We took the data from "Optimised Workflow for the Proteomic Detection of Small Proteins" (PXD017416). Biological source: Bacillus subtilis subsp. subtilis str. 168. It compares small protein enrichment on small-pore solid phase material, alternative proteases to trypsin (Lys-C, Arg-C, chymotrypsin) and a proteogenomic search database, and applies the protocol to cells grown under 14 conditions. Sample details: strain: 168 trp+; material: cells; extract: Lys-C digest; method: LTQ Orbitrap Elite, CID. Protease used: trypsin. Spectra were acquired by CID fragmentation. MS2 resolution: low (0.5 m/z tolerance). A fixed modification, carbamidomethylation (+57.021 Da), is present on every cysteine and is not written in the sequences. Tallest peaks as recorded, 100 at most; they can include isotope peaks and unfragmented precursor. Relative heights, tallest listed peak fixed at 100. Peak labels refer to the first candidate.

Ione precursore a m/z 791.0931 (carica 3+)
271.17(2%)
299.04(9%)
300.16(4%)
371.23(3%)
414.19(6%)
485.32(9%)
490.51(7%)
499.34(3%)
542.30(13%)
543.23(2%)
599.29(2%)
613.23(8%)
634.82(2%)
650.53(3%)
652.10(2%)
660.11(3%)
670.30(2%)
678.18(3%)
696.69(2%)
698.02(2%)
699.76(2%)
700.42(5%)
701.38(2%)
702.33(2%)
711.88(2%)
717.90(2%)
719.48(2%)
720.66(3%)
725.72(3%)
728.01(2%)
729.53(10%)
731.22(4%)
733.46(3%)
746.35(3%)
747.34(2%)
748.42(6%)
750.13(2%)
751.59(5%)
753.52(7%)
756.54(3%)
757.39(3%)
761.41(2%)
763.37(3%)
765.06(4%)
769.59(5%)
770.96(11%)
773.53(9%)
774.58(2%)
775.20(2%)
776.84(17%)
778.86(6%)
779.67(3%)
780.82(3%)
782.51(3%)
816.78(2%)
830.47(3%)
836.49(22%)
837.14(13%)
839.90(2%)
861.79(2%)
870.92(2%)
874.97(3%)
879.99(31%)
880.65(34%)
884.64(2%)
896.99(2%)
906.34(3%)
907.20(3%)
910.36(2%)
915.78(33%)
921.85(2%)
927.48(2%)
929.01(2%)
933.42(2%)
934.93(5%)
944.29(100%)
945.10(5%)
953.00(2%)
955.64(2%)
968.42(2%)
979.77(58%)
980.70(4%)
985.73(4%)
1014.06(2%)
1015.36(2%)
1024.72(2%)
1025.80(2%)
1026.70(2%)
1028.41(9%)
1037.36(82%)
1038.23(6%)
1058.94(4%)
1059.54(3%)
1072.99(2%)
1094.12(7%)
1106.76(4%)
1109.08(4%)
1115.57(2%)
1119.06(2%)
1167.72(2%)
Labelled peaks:
299.04 → b3+
414.19 → b4+
485.32 → b5+ or y4-H2O+
542.30 → b6+
543.23 → b6+ M+1
613.23 → b7+
700.42 → b8+
701.38 → b8+ M+1
729.53 → y21+++
756.54 → y14++
836.49 → y15++
879.99 → y16++
915.78 → y17++
944.29 → y18++
979.77 → y19++
1028.41 → y20-H2O++ or y20-NH3++
1037.36 → y20++
Leading candidate: [+43.0058]-AALDAGASCLAVAILDEAISLRK (uncertain, 40%)